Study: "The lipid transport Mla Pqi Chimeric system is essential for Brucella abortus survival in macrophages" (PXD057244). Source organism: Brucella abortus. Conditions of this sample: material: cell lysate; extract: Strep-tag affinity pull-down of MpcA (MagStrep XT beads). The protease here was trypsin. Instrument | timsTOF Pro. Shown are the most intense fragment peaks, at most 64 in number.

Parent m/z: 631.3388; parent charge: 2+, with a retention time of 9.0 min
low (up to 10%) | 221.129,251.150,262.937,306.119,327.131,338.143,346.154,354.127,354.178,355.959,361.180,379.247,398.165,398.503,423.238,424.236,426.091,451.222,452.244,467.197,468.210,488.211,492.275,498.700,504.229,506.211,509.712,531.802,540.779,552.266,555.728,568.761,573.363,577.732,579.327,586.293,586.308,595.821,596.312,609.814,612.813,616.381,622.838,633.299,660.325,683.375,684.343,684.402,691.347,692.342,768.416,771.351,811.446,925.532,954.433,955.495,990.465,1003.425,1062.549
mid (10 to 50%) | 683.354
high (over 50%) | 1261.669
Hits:
* AEHLKPGPAGER (0.90)
Theoretical neutral mass: 1260.6575 Da | Mass error: +4.4 ppm | Backbone bonds with an ion: 6 of 11 | Protein match: 31 kDa immunogenic protein (bcsP31, P0A3T3) | Organism: Brucella abortus | Neutral mass: 1260.663 Da | Order not shown by the fragments: E2-H3, G7-A9, G10-R12
Explained peaks:
b3: 338.14
y3: 361.18
a4: 423.24
b4: 451.22
b5: 579.33
y6: 586.29
y11^2+: 595.82
y7: 683.35
y8: 811.45
prec: 1261.67